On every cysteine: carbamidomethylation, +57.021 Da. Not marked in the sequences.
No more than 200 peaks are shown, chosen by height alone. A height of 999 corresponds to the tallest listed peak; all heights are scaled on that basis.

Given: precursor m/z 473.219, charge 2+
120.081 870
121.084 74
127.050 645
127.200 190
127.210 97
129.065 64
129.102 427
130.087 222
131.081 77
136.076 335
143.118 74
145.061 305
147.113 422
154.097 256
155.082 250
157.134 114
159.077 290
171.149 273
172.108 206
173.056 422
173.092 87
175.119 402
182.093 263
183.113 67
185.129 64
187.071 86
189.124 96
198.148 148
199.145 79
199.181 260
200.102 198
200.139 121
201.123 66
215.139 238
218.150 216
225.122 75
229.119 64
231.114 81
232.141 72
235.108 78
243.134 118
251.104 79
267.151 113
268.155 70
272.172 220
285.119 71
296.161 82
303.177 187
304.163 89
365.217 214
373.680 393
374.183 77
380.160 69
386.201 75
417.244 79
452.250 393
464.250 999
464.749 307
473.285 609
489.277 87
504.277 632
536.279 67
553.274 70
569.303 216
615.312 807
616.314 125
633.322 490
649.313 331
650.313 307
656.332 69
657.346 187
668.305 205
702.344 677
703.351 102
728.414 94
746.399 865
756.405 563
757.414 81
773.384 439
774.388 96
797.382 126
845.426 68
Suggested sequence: GDASYSFAK, 99%
Mods: none
Cleavages seen: 7 of 8
Specificity: one end was not made by the enzyme
Marked peaks:
  120.081 immonium F
  615.312 y5
  702.344 y6
  773.384 y7
  129.102 y1-H2O
  147.113 y1
  173.056 b2
  452.250 y4
  136.076 immonium Y
  145.061 a2
  130.087 y1-NH3
  218.150 y2
  365.217 y3
  616.314 y5 M+1
  200.139 y2-H2O
  703.351 y6 M+1
  774.388 y7 M+1
  121.084 immonium F M+1
  201.123 y2-NH3

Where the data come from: Digestion protease: trypsin. Spectra were acquired by HCD fragmentation.